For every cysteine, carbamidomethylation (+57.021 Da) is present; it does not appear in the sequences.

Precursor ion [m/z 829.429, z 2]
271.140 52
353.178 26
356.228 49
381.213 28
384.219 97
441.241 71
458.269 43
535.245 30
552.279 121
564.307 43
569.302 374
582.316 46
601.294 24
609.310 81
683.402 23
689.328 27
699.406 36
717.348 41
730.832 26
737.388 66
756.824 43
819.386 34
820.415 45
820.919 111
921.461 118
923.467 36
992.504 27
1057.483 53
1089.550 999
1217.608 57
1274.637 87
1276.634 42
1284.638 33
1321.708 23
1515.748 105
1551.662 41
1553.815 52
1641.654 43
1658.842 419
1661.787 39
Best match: AAQLGQPAPSAYGAVEK [0.90]
Mods: none; Formula: C73H116N20O24; Calculated mass: 1656.8471 Da; Explained intensity: 67%; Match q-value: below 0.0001; Source protein: PRP1 splicing factor N-terminal domain-containing protein (PDIGIT_LOCUS8599, A0A9W4UIK4)
Fragment ions:
271.140 → b3
353.178 → PAPS internal
356.228 → a4
384.219 → b4
441.241 → b5
552.279 → b6-NH3
569.302 → b6
609.310 → y12^2
737.388 → b8
820.415 → p-H2O^2
820.919 → p-NH3^2
921.461 → b10
992.504 → b11
1089.550 → y11
1217.608 → y12
1274.637 → y13
1515.748 → y15

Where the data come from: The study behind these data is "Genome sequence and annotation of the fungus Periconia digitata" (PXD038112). Species: Periconia digitata. Sample details: strain: Y3 (CNCM I-4278); material: mycelium. Protease for the digest: trypsin. Acquired on timsTOF Pro.